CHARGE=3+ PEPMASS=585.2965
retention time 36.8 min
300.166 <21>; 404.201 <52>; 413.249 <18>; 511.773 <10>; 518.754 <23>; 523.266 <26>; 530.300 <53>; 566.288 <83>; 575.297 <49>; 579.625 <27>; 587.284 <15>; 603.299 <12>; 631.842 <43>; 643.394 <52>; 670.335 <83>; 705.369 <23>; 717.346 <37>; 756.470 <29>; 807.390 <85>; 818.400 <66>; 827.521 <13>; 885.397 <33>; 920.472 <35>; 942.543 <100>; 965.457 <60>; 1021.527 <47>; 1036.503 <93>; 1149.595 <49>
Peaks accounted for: 523.266: y4 | 670.335: y5 | 807.390: y6 | 404.201: y6²⁺ | 920.472: y7 | 1021.527: y8 | 1149.595: y9 | 575.297: y9²⁺ | 631.842: y10²⁺ | 705.369: y11²⁺ | 566.288: y9-H2O²⁺ | 587.284: b5-H2O | 579.625: prec-NH3³⁺
Hits: {"QSEFLQTLHFNSFR": "confident"}
Error: +5.3 ppm | Matched intensity: 50% | Cleavages seen: 8 of 13 | Residues the ladder does not order: Q1-E3, N11-R14

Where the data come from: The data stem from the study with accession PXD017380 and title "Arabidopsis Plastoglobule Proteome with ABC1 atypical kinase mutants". This one is from Arabidopsis thaliana. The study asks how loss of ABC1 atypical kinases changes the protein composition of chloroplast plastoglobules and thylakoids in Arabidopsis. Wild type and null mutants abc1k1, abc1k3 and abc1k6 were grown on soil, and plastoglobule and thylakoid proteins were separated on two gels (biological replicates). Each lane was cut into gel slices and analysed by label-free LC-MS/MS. The proteins had been digested by trypsin. The data come from Q Exactive.